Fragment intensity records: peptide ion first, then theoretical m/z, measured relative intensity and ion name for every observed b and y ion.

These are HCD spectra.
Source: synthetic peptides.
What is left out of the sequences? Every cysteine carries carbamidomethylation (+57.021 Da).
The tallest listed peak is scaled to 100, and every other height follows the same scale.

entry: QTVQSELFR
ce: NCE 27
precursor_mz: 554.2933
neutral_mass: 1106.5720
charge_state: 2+
175.119|21.0 (y1)
230.114|17.0 (b2)
322.187|16.0 (y2)
329.182|15.0 (b3)
390.206|8.0 (y6++)
435.271|22.0 (y3)
439.740|10.0 (y7++)
564.314|24.0 (y4)
651.346|100.0 (y5)
779.405|78.0 (y6)
878.473|63.0 (y7)
979.521|12.0 (y8)

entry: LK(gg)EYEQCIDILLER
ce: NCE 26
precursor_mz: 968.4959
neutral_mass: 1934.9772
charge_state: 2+
175.119|17.0 (y1)
304.162|22.0 (y2)
356.229|59.0 (b2)
417.246|44.0 (y3)
485.272|56.0 (b3)
530.330|55.0 (y4)
643.414|38.0 (y5)
648.335|32.0 (b4)
758.441|50.0 (y6)
777.378|38.0 (b5)
871.525|25.0 (y7)
905.436|26.0 (b6)
911.954|81.0 (y13++)
1031.555|62.0 (y8)
1065.467|11.0 (b7)
1159.614|69.0 (y9)
1178.551|21.0 (b8)
1288.657|61.0 (y10)
1293.578|18.0 (b9)
1406.662|26.0 (b10)
1451.720|72.0 (y11)
1519.746|15.0 (b11)
1580.762|100.0 (y12)
1632.830|6.0 (b12)
1761.873|4.0 (b13)

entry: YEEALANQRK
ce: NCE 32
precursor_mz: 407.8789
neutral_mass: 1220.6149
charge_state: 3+
147.113|5.0 (y1)
273.161|5.0 (y4++)
293.113|16.0 (b2)
303.214|6.0 (y2)
308.680|24.0 (y5++)
365.222|20.0 (y6++)
400.741|16.0 (y7++)
431.272|19.0 (y3)
545.315|52.0 (y4)
616.353|100.0 (y5)
729.437|39.0 (y6)
800.474|32.0 (y7)

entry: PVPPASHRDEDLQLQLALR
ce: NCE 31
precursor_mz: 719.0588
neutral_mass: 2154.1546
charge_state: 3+
175.119|12.9 (y1)
197.128|25.8 (b2)
359.240|3.2 (y3)
472.324|6.5 (y4)
600.383|12.9 (y5)
713.467|9.7 (y6)
803.937|3.2 (y13++)
841.525|6.5 (y7)
847.453|9.7 (y14++)
882.971|19.4 (y15++)
931.498|83.9 (y16++)
954.609|12.9 (y8)
980.024|100.0 (y17++)

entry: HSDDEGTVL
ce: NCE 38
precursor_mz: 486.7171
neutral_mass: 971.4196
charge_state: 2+
132.102|91.2 (y1)
225.098|79.4 (b2)
231.170|30.9 (y2)
340.125|32.3 (b3)
371.636|2.9 (b7++)
455.152|100.0 (b4)
584.195|54.4 (b5)
641.216|66.2 (b6)
742.264|42.7 (b7)
841.332|7.4 (b8)

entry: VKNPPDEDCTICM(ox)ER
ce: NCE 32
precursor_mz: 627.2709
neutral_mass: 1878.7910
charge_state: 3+
175.119|16.0 (y1)
228.171|29.0 (b2)
304.162|10.0 (y2)
306.117|10.0 (y4++)
342.214|22.0 (b3)
362.659|7.0 (y5++)
448.211|9.0 (b8++)
451.197|13.0 (y3)
493.199|4.0 (y7++)
578.751|4.0 (b10++)
611.228|100.0 (y4)
651.346|5.0 (b6)
721.273|10.0 (y11++)
724.312|42.0 (y5)
769.800|31.0 (y12++)
825.359|30.0 (y6)
895.416|9.0 (b8)
985.390|8.0 (y7)
1100.417|5.0 (y8)
1156.494|8.0 (b10)

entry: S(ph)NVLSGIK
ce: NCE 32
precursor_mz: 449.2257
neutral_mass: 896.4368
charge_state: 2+
147.113|29.0 (y1)
260.197|7.0 (y2)
282.049|3.0 (b2)
317.218|16.0 (y3)
381.117|5.0 (b3)
404.250|88.0 (y4)
517.334|100.0 (y5)
616.403|36.0 (y6)
730.446|8.0 (y7)

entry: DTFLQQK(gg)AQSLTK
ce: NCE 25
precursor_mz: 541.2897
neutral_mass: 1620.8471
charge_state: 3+
147.113|6.0 (y1)
217.082|33.0 (b2)
248.160|5.0 (y2)
361.245|2.0 (y3)
364.150|10.0 (b3)
445.259|16.0 (y7++)
448.277|10.0 (y4)
477.234|6.0 (b4)
488.248|3.0 (b7++)
509.288|12.0 (y8++)
573.317|24.0 (y9++)
576.335|13.0 (y5)
605.293|3.0 (b5)
629.859|50.0 (y10++)
647.372|26.0 (y6)
703.394|100.0 (y11++)
733.352|3.0 (b6)
753.917|3.0 (y12++)
889.510|5.0 (y7)
1017.569|4.0 (y8)
1145.627|2.0 (y9)

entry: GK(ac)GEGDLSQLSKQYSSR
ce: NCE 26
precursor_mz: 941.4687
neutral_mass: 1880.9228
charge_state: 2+
228.134|11.0 (b2)
285.156|13.0 (b3)
349.183|20.0 (y3)
414.198|13.0 (b4)
512.246|12.0 (y4)
586.247|14.0 (b6)
592.307|12.0 (y10++)
640.305|48.0 (y5)
734.873|41.0 (y13++)
768.400|15.0 (y6)
827.905|100.0 (y15++)
855.432|65.0 (y7)
968.516|43.0 (y8)
1096.575|16.0 (y9)
1183.607|62.0 (y10)
1296.691|50.0 (y11)
1370.691|19.0 (b13)
1468.739|16.0 (y13)

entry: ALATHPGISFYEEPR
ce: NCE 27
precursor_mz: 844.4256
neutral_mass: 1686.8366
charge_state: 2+
175.119|2.0 (y1)
185.128|4.0 (b2)
256.166|3.0 (b3)
272.172|20.0 (y2)
357.213|3.0 (b4)
401.214|3.0 (y3)
494.272|32.0 (b5)
591.325|2.0 (b6)
597.793|6.0 (y10++)
666.323|13.0 (y11++)
693.320|3.0 (y5)
716.846|9.0 (y12++)
752.365|12.0 (y13++)
761.430|4.0 (b8)
840.389|2.0 (y6)
927.421|8.0 (y7)
1040.505|2.0 (y8)
1097.526|7.0 (y9)
1194.579|100.0 (y10)
1287.637|3.0 (b12)
1331.638|7.0 (y11)
1416.679|11.0 (b13)
1432.686|2.0 (y12)